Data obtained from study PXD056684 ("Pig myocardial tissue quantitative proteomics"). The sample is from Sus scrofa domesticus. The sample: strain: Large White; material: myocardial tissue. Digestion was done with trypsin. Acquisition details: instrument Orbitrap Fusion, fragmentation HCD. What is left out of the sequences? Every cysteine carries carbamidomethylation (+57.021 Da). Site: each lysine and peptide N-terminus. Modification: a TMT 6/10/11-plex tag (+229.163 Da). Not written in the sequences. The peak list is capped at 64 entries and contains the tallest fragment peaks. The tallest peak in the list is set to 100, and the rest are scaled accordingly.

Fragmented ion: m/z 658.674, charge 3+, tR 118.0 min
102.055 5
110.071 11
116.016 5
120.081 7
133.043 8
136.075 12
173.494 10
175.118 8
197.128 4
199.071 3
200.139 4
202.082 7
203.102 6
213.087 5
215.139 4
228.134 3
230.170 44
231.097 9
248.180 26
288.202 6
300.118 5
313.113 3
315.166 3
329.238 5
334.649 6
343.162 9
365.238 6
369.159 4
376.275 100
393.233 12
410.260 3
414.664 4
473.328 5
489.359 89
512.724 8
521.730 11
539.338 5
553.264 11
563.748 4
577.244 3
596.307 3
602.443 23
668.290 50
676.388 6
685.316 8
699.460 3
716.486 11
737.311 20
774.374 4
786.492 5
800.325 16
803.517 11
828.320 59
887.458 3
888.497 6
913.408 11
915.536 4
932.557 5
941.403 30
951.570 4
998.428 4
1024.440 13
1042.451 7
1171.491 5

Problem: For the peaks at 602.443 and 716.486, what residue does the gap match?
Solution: Gap: 114.043 | Match: asparagine (N) | Residue mass: 114.043

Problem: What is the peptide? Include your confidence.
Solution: YCDCLTESNLIK
How sure: confident, 99%

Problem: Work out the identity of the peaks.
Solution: 102.055 = E immonium | 133.043 = C(cam) immonium | 136.075 = Y immonium | 197.128 = int. LT-H2O | 200.139 = int. NL-CO | 202.082 = int. SN | 203.102 = int. TE-CO | 213.087 = int. TE-H2O | 215.139 = int. LT | 228.134 = int. NL | 230.170 = cleaved tag | 231.097 = int. TE | 315.166 = int. SNL | 365.238 = a1 | 376.275 = y1 | 393.233 = b1 | 489.359 = y2 | 553.264 = b2 | 602.443 = y3 | 668.290 = b3 | 699.460 = y4-NH3 | 716.486 = y4 | 786.492 = y5-NH3 | 800.325 = a4 | 803.517 = y5 | 828.320 = b4 | 913.408 = a5 | 915.536 = y6-NH3 | 932.557 = y6 | 941.403 = b5 | 1024.440 = b6-H2O | 1042.451 = b6 | 1171.491 = b7

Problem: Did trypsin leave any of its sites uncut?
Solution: None.

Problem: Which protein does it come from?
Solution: Protein-glutamine gamma-glutamyltransferase 2 (TGM2, A0A0B8RZZ6), residues 551 to 562.

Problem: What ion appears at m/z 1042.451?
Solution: For m/z 1042.451, the assignment is b6: the first 6 residues (YCDCLT), charge 1+.

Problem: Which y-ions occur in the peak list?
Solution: y1, y2, y3, y4, y5 and y6.